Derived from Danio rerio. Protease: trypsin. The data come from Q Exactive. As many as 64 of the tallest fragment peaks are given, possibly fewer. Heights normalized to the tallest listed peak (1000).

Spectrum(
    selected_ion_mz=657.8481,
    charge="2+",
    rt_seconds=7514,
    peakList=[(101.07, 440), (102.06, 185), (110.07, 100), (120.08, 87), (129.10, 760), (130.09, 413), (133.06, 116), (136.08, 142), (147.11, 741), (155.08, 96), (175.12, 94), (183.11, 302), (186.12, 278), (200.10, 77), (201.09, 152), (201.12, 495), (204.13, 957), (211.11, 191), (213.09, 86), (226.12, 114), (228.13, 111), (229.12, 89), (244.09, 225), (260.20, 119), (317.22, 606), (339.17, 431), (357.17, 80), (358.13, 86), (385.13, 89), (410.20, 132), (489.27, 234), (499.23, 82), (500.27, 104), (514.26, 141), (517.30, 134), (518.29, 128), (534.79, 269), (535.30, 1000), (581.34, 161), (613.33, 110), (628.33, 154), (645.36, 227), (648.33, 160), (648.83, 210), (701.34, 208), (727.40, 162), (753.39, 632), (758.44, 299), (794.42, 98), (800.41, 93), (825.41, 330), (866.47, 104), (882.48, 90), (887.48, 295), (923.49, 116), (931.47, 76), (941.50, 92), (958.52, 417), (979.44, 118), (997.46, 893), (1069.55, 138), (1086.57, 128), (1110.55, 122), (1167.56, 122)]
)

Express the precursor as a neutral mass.
The calculation (m/z − 1.00728) × 2 returns 1313.682 Da.

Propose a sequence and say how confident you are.
EVQAEIQQEIK 99%

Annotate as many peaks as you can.
101.07 [Q immonium], 102.06 [a(1)], 129.10 [y(1)-H2O], 130.09 [y(1)-NH3], 147.11 [y(1)], 201.12 [a(2)], 211.11 [b(2)-H2O], 229.12 [b(2)], 260.20 [y(2)], 339.17 [b(3)-H2O], 357.17 [b(3)], 500.27 [y(4)-NH3], 517.30 [y(4)], 534.79 [y(9)-H2O²⁺], 628.33 [y(5)-NH3], 645.36 [y(5)], 758.44 [y(6)], 887.48 [y(7)], 958.52 [y(8)], 1069.55 [y(9)-NH3], 1086.57 [y(9)]

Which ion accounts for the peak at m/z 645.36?
Assignment for m/z 645.36: y(5), i.e. the last 5 residues (QQEIK), charge 1+.

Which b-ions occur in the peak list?
b2 and b3.

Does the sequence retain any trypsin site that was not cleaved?
None were missed.

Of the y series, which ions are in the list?
y1, y2, y4, y5, y6, y7, y8 and y9.